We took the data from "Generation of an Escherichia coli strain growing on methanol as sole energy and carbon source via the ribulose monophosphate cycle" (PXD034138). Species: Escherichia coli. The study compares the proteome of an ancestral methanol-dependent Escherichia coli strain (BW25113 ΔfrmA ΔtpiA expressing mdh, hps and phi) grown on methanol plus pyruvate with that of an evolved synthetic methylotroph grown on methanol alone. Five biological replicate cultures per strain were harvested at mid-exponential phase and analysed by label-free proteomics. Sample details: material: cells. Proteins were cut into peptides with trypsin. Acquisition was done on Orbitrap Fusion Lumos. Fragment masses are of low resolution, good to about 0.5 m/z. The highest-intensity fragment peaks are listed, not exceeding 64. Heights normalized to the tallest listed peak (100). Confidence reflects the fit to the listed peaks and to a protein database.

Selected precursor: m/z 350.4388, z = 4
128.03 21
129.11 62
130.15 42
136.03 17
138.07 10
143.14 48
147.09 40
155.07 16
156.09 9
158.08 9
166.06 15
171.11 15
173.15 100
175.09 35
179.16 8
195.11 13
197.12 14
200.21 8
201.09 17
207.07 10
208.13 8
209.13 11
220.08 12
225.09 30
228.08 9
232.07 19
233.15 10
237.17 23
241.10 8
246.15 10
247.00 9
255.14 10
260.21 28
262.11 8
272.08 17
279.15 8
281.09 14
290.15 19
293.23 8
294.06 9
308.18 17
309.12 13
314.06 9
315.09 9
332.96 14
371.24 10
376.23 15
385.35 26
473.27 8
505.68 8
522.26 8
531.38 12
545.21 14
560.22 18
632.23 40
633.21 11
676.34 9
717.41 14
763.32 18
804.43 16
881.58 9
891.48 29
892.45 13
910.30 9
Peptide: TVAVHSSADRDLK
Probability: 0.99
Share of listed intensity explained: 32%
Backbone bonds with an ion: 9 of 12
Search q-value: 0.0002
Labelled peaks:
129.11 y1-H2O
147.09 y1
173.15 a2
201.09 b2
260.21 y2
272.08 b3
371.24 b4
531.38 y4
717.41 y6
804.43 y7
891.48 y8
892.45 y8 isotope